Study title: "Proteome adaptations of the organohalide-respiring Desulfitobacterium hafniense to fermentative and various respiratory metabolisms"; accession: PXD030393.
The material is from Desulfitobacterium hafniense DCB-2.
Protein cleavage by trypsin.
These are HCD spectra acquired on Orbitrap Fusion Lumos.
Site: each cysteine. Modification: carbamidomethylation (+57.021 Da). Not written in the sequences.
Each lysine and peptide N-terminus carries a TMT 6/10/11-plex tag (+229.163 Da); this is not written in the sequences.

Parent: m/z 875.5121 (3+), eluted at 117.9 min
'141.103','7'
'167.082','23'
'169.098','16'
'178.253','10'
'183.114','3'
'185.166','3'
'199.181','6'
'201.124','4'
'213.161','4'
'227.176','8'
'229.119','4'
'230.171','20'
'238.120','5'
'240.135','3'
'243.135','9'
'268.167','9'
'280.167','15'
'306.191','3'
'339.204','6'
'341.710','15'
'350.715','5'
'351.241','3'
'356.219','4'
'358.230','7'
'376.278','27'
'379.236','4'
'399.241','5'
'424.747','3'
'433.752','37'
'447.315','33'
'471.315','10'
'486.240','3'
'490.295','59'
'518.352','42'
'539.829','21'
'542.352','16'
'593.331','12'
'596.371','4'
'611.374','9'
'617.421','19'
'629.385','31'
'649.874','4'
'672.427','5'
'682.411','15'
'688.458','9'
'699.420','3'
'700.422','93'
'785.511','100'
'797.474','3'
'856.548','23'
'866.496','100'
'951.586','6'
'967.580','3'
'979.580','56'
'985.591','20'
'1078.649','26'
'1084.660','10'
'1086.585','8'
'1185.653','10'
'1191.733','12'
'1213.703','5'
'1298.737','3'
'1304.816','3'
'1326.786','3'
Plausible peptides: no peptide assigned